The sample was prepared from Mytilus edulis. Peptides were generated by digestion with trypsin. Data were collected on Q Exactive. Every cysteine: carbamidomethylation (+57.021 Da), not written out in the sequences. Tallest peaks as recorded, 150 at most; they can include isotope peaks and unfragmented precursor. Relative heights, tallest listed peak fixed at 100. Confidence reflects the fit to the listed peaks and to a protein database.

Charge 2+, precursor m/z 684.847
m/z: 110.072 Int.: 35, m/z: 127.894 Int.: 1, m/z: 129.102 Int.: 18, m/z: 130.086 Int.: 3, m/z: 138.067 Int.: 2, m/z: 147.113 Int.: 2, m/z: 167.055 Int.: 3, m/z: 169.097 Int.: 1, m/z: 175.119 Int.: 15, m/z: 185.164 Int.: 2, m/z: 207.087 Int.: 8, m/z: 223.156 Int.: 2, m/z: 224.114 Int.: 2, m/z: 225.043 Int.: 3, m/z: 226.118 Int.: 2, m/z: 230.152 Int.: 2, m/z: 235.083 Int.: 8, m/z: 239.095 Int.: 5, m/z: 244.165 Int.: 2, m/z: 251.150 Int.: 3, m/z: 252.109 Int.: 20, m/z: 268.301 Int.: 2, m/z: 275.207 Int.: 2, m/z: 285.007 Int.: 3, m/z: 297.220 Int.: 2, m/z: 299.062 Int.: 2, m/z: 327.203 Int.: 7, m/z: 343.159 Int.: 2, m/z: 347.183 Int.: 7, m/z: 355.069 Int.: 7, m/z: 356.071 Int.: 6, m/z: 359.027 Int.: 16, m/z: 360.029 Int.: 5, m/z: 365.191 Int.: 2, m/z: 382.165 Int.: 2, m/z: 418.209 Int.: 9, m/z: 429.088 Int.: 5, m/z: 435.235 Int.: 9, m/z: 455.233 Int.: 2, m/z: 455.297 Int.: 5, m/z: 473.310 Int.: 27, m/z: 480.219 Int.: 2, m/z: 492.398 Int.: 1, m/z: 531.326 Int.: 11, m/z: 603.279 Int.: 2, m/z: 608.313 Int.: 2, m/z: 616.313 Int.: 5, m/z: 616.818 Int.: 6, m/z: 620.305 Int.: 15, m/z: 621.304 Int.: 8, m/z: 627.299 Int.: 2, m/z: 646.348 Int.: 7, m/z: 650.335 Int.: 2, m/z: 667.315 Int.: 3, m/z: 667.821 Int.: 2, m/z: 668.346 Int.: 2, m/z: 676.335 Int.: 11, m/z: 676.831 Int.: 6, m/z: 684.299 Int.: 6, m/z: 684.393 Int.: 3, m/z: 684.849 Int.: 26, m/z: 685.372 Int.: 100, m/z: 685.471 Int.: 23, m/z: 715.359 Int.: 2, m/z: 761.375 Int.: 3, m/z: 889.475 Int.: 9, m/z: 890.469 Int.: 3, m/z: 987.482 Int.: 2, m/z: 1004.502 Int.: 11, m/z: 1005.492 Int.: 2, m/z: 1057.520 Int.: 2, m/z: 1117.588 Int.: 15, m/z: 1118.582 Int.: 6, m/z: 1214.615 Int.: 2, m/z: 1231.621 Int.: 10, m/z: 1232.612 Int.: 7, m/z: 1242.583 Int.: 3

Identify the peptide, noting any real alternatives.
HNLDKDDKIDR (very high)

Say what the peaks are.
imm. H (110.072), y1 (175.119), a2 (224.114), b2-17 (235.083), b2 (252.109), int. NLD (343.159), b3-18 (347.183), b3 (365.191), b4 (480.219), y4 (531.326), b5 (608.313), y10^2 (616.313), y10^2 iso1 (616.818), y5 (646.348), precursor-17^2 (676.335), precursor^2 (684.849), y6 (761.375), y7 (889.475), y8-17 (987.482), y8 (1004.502), y9 (1117.588), y9 iso1 (1118.582), y10-17 (1214.615), y10 (1231.621)

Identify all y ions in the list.
y1, y4, y5, y6, y7, y8, y9 and y10.

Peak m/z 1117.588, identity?
The signal at m/z 1117.588 corresponds to y9, namely the last 9 residues (LDKDDKIDR), charge 1+.